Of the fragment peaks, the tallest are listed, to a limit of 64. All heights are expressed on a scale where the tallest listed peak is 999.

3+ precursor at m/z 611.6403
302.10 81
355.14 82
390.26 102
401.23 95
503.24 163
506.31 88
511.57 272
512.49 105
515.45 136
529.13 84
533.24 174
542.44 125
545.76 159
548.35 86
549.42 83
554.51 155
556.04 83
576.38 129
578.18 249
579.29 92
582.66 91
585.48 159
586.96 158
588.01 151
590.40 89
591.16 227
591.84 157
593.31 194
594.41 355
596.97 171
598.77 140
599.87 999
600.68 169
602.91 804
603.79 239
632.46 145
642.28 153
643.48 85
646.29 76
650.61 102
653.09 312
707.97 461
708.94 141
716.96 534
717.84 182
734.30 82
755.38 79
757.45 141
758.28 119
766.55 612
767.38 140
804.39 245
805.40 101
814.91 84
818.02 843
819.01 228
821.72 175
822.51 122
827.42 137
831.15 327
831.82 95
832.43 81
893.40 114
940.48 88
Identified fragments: 533.24 y_5 | 646.29 y_6 +L | 804.39 y_8 +GT | 653.09 y_12 2+ | 716.96 y_13 2+ +Q | 766.55 y_14 2+ +V | 831.15 y_15 2+ +E | 302.10 b_3 +GDE | 401.23 b_4 +V | 529.13 b_5 +Q | 515.45 b_9 2+ | 594.41 b_11 2+ +GT | 805.40 y_8 13C
Best candidate: GDEVQVHYTGTLLDGTK (99%)
Mods: none
Chemical formula: C79H125N21O29
Precursor mass error: +2.1 ppm
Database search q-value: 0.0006
Precursor neutral mass: 1831.899 Da

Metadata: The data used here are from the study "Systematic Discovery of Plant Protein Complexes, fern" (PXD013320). Source species: Ceratopteris richardii. Sample details: run type: fraction series; material: frond extract; extract: native extract, size exclusion chromatography. Digestion: trypsin. What were the spectra measured on? Orbitrap Fusion. MS2 resolution: low (0.5 m/z tolerance).